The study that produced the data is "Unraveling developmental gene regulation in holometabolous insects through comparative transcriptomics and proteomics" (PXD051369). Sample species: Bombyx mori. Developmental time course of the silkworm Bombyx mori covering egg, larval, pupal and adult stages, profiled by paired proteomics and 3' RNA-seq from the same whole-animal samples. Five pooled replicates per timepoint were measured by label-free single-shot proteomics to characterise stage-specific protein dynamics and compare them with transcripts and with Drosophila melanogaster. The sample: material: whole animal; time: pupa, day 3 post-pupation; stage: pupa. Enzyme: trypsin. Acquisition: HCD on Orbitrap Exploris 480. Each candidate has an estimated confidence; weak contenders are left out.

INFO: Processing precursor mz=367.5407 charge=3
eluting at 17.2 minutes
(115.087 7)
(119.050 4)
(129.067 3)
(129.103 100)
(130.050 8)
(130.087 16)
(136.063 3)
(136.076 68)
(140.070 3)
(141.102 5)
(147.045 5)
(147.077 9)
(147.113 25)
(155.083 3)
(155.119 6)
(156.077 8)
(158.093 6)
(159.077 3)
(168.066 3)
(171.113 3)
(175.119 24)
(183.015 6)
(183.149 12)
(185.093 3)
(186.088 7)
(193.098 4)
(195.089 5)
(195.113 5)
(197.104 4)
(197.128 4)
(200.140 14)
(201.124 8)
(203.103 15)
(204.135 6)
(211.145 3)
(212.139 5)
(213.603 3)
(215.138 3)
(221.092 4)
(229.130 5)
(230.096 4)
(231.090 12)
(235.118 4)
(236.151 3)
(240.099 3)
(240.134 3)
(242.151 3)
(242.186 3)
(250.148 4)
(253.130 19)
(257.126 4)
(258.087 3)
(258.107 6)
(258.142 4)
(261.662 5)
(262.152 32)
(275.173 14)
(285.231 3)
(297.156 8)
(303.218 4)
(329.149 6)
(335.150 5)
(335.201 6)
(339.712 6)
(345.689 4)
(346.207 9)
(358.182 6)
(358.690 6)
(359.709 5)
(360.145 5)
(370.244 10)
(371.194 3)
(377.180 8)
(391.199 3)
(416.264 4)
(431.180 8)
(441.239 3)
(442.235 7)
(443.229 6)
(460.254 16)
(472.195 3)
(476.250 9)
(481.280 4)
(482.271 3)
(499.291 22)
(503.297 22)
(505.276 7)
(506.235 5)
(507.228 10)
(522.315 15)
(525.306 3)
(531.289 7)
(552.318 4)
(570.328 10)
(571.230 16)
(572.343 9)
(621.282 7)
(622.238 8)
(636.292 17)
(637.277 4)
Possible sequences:
  KIQEAANAKQ | 0.90
Modified residues: none | Mass error: +1.5 ppm | Share of listed intensity explained: 15% | Cleavages seen: 8 of 9 | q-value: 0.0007 | Observed mass: 1099.600 Da
Ion assignments: 129.067 (y1-H2O) | 130.050 (y1-NH3) | 147.077 (y1) | 242.186 (b2) | 250.148 (b4++) | 258.142 (y2-NH3) | 275.173 (y2) | 346.207 (y3) | 370.244 (b3) | 443.229 (y4-NH3) | 460.254 (y4) | 481.280 (b4-H2O) | 482.271 (b4-NH3) | 499.291 (b4) | 531.289 (y5) | 552.318 (b5-H2O) | 570.328 (b5)